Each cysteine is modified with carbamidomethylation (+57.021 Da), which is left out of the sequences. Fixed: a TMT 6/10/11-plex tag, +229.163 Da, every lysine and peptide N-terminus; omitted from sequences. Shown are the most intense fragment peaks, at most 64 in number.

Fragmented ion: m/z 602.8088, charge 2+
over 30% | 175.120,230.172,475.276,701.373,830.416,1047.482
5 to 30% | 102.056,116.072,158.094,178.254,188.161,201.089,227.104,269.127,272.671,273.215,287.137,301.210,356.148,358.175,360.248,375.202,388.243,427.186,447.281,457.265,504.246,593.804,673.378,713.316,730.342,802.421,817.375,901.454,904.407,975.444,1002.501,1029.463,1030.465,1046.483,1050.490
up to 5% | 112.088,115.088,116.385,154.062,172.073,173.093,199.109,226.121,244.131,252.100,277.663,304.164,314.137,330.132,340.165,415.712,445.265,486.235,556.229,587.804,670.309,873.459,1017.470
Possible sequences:
- ASSPEEAER (prob. 99%)
Elemental formula: C46[13C]4H82N13[15N]O20
Calculated monoisotopic mass: 1203.5934 Da
Backbone bonds with an ion: 7 of 8
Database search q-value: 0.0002
Order taken from the database: P4-E5
Assigned peaks:
* 102.056 = immonium E
* 112.088 = immonium R-NH3
* 158.094 = y1-NH3
* 173.093 = internal-EA-CO
* 175.120 = y1
* 199.109 = internal-PE-CO
* 201.089 = internal-EA
* 227.104 = internal-PE
* 230.172 = cleaved tag
* 273.215 = a1
* 287.137 = y2-NH3
* 301.210 = b1
* 304.164 = y2
* 314.137 = internal-SPE
* 330.132 = internal-EEA
* 356.148 = internal-PEE
* 358.175 = y3-NH3
* 360.248 = a2
* 375.202 = y3
* 388.243 = b2
* 427.186 = internal-PEEA
* 447.281 = a3
* 457.265 = b3-H2O
* 475.276 = b3
* 486.235 = y4-H2O
* 504.246 = y4
* 556.229 = internal-PEEAE
* 593.804 = prec-H2O++
* 673.378 = a5
* 701.373 = b5
* 713.316 = y6-NH3
* 730.342 = y6
* 802.421 = a6
* 817.375 = y7
* 830.416 = b6
* 873.459 = a7
* 901.454 = b7
* 904.407 = y8

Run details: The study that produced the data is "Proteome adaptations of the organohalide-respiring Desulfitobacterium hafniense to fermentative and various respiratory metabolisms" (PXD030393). The material is from Desulfitobacterium hafniense DCB-2. Sample details: strain: DCB-2; material: cells; extract: OFF-Gel peptide fraction; fraction: 01. Proteins were subjected to digestion with trypsin. The peptide ions were fragmented by HCD; the mass spectrometer was Orbitrap Fusion Lumos.